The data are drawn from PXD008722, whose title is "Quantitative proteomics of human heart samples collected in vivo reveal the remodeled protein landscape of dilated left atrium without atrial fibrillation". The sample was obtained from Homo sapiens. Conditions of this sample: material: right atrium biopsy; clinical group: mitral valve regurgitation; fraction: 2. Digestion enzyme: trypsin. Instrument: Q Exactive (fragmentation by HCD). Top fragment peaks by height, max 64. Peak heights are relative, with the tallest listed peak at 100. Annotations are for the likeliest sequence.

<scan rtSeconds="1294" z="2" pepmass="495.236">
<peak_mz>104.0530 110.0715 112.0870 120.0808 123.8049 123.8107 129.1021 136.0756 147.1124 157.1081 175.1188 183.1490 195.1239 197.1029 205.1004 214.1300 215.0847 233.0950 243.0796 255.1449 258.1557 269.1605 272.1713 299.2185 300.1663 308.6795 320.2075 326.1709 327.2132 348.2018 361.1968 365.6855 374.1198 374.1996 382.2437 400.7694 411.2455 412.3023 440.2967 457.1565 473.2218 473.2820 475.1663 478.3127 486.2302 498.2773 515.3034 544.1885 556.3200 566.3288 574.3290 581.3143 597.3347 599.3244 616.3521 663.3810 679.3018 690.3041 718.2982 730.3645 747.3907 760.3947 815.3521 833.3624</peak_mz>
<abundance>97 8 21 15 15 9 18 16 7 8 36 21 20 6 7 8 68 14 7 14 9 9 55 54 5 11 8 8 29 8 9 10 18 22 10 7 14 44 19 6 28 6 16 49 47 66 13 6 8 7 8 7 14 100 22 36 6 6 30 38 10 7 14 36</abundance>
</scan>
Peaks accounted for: 104.0530 [imm M], 112.0870 [imm R-NH3], 157.1081 [y1-H2O], 175.1188 [y1], 205.1004 [internal MT-CO], 215.0847 [a2], 233.0950 [internal MT], 243.0796 [b2], 255.1449 [y2-NH3], 258.1557 [y4^2], 272.1713 [y2], 300.1663 [y5-NH3^2], 308.6795 [y5^2], 365.6855 [y6-NH3^2], 374.1198 [b3], 374.1996 [y6^2], 411.2455 [y3-NH3], 457.1565 [b4-H2O], 475.1663 [b4], 486.2302 [prec-H2O^2], 498.2773 [y4-NH3], 515.3034 [y4], 544.1885 [b5-H2O], 599.3244 [y5-NH3], 616.3521 [y5], 690.3041 [a6], 718.2982 [b6], 730.3645 [y6-NH3], 747.3907 [y6], 815.3521 [b7]
Candidates: {"C(pyrocam)VMTSRPR": "medium, 70%"}
Neutral mass: 988.457 Da